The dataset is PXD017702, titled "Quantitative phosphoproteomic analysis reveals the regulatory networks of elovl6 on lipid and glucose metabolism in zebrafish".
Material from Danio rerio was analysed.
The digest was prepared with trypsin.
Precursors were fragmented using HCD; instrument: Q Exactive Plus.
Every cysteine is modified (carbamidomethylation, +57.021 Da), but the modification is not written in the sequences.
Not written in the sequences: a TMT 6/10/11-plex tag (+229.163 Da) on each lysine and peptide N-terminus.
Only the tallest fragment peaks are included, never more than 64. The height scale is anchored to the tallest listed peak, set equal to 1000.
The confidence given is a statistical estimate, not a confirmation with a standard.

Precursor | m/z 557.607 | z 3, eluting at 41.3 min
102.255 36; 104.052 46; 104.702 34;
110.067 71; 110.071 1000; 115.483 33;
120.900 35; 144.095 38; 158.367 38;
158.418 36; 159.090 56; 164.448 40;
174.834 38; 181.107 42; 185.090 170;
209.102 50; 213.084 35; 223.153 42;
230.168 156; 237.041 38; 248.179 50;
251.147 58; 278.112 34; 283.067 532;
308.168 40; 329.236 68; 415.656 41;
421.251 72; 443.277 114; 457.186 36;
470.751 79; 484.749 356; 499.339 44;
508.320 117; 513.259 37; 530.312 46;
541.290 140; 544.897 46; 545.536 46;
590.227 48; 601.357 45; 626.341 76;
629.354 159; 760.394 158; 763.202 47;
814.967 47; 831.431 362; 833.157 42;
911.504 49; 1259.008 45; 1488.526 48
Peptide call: VNWMAHIVAHPS[Phospho]
Certainty: very high
Modified residues: phosphorylation on S12; Chemical formula: C70[13C]4H113N19[15N]O20PS; Calculated monoisotopic mass: 1669.8003 Da; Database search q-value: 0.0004; Source protein: phosphatidylinositol-4,5-bisphosphate 3-kinase (pik3cb, E7F251); Protein positions: 1069-1080; Observed mass: 1669.799 Da; Order taken from the database: V8-A9, P11-S12
What each peak is: y2 (283.067), y5 (590.227), b1 (329.236), b2 (443.277), b3 (629.354), b4 (760.394), b5 (831.431), b6 2+ (484.749), b7 2+ (541.290), b9 2+ (626.341), y2-H3PO4 (185.090), a3 (601.357), internal-AH-CO (181.107), internal-AH (209.102), internal-HI-CO (223.153), internal-HI (251.147), internal-VAH (308.168), internal-AHIV (421.251), imm M (104.052), imm H (110.071), imm W (159.090), whole tag (230.168)